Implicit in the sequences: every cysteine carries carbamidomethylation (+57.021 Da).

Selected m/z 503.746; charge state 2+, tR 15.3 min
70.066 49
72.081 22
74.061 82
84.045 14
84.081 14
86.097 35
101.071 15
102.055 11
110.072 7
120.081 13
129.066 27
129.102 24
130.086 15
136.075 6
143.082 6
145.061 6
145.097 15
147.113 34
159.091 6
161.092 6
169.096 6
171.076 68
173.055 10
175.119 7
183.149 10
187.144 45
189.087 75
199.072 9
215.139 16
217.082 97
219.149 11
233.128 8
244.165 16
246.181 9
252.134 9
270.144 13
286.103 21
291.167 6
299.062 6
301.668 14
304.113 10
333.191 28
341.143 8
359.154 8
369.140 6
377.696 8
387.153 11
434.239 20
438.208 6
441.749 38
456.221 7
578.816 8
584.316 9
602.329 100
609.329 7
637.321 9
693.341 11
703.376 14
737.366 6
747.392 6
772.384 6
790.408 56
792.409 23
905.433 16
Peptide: TDSTPATWK
P(correct): 99%
Could also be: n/a
Modified residues: none | Chemical formula: C44H67N11O16 | Matched intensity: 58% | Cleavages seen: 7 of 8 | Observed mass: 1005.477 Da
Peak identities: [(602.329, "y5"), (217.082, "b2"), (74.061, "a1"), (189.087, "a2"), (790.408, "y7"), (70.066, "immonium P"), (147.113, "y1"), (333.191, "y2"), (129.102, "y1-H2O"), (286.103, "b3-H2O"), (434.239, "y3"), (905.433, "y8"), (130.086, "y1-NH3"), (301.668, "y5^2"), (84.081, "immonium K-NH3"), (703.376, "y6"), (270.144, "TPA internal"), (387.153, "b4-H2O"), (304.113, "b3"), (199.072, "b2-H2O"), (584.316, "y5-H2O"), (252.134, "TPA-H2O internal"), (456.221, "PATW internal"), (169.096, "PA internal"), (159.091, "immonium W")]

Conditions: Sample organism: Homo sapiens. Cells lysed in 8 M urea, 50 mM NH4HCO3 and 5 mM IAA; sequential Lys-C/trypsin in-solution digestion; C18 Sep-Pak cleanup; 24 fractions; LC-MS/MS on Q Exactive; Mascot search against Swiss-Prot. Experimental condition: run type: fraction series; strain: Hep3B; material: cells; health: hepatocellular carcinoma; method: Q Exactive, data-dependent LC-MS/MS; fraction: fraction 20. Ions fragmented via HCD.